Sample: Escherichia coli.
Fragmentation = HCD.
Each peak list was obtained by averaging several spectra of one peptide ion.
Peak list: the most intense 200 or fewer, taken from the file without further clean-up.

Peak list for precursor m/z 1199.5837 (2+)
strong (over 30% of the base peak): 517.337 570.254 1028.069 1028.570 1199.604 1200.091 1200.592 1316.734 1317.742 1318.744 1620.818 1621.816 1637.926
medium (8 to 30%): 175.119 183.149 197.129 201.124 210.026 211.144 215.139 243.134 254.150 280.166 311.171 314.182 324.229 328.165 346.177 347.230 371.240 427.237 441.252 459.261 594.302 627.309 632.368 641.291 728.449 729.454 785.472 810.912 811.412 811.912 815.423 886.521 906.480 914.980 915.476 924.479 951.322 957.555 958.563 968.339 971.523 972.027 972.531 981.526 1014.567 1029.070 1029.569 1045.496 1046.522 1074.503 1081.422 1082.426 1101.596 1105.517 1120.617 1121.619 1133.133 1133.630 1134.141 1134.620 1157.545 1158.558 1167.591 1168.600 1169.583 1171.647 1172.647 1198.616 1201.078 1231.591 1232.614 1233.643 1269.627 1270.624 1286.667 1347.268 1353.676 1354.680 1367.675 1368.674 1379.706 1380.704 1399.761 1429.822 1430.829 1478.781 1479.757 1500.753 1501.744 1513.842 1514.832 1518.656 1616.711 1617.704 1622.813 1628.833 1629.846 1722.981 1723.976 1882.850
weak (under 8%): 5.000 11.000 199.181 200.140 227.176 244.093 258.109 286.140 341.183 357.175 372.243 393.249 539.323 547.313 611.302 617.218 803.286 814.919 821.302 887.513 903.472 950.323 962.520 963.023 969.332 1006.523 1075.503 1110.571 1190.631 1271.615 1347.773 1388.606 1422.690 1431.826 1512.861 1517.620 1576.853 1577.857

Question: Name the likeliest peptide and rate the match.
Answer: Q[Gln->pyro-Glu]PVFDAEKFWGEYSVDGLTVK
Conf.: very strong, 99%

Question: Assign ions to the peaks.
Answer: 347.23: y3+; 517.34: y5+; 632.37: y6+; 981.53: y9+; 1110.57: y10+; 1167.59: y11+; 1353.68: y12+; 1500.75: y13+; 1628.83: y14+; 814.92: y14++; 914.98: y16++; 570.25: b5+; 641.29: b6+; 1045.50: b9+; 1231.59: b10+; 280.17: a3+; 815.42: y14++ isotope; 915.48: y16++ isotope; 1168.60: y11+ isotope; 1232.61: b10+ isotope; 1354.68: y12+ isotope; 1501.74: y13+ isotope; 1629.85: y14+ isotope

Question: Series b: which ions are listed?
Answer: b5, b6, b9 and b10.